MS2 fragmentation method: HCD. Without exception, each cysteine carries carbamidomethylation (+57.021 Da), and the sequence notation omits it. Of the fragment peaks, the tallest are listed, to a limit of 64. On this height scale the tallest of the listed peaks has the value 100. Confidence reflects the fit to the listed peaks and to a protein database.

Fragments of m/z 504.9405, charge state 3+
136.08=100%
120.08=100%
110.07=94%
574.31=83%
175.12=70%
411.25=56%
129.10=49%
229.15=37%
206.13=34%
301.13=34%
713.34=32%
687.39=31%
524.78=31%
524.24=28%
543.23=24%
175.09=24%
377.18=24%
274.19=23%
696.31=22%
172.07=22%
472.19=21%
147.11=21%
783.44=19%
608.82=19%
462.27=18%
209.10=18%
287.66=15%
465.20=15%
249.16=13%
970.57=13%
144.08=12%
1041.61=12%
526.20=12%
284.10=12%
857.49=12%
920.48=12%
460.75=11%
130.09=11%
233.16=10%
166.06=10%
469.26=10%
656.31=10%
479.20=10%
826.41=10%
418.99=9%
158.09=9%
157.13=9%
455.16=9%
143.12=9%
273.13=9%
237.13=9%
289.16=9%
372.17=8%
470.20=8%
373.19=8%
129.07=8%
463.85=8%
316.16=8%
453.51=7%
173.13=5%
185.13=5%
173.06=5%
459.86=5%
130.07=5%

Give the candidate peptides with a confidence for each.
1) (+43.01)-QYHALGLLYHVR (very high)

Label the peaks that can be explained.
Imm-H (110.07), Imm-Y (136.08), a1 (144.08), internal AL-CO (157.13), y1-NH3 (158.09), b1 (172.07), y1 (175.12), internal AL (185.13), y3^2 (206.13), internal HA (209.10), internal HV (237.13), internal YH-CO (273.13), y2 (274.19), y4^2 (287.66), internal YH (301.13), internal YHA (372.17), y3 (411.25), b3-NH3 (455.16), b3 (472.19), b4-NH3 (526.20), b4 (543.23), y4 (574.31), b5 (656.31), y5 (687.39), b6-NH3 (696.31), b6 (713.34), b7 (826.41), y7 (857.49), y8 (970.57), y9 (1041.61)

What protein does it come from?
Coatomer subunit gamma-1 (COPG1, Q9Y678), residues 193 to 204.